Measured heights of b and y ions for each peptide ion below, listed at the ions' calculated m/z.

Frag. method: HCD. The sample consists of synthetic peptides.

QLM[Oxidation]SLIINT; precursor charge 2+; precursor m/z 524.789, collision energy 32
120.066 999 y1
234.108 590 y2
476.217 283 b4
589.301 562 b5
702.385 808 b6

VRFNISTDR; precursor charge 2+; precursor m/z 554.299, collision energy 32
175.119 999 y1
256.177 113 b2
290.146 37 y2
391.194 46 y3
403.245 24 b3
478.226 204 y4
504.765 70 y8 2+
517.288 107 b4
591.310 114 y5
630.372 185 b5
705.353 172 y6
717.404 115 b6
818.452 87 b7
852.421 649 y7
933.479 810 b8

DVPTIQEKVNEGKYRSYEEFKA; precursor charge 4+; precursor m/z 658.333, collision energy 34
183.113 114 y3 2+
215.103 803 b2
218.150 999 y2
312.155 69 b3
365.218 472 y3
456.245 40 b8 2+
494.261 100 y4
526.287 44 b5
540.927 40 y13 3+
573.949 65 y14 3+
596.785 78 y9 2+
689.344 281 y11 2+
702.348 275 y17 3+
740.043 470 y18 3+
753.865 104 y12 2+
773.725 401 y19 3+
806.076 979 y20 3+
810.886 211 y13 2+
860.420 225 y14 2+
924.468 220 y15 2+
988.989 221 y16 2+
1053.019 197 y17 2+
1109.561 117 y18 2+